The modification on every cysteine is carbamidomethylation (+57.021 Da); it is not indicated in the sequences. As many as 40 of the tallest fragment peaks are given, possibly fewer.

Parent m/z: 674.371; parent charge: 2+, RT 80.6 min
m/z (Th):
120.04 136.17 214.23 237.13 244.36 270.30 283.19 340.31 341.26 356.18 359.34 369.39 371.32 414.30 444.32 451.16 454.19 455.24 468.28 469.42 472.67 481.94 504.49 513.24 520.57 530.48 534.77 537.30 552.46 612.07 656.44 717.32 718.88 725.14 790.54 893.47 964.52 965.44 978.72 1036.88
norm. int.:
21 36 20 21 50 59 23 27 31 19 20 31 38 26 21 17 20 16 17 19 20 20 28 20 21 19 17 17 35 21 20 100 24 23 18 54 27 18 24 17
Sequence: not identified
Neutral mass: 1346.727 Da

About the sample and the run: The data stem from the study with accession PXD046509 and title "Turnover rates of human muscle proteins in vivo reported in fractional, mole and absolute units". The sample was sourced from Homo sapiens. The protease used was trypsin. MS/MS on Q Exactive HF, fragmentation by HCD. The fragment scans are low resolution (about ±0.5 m/z).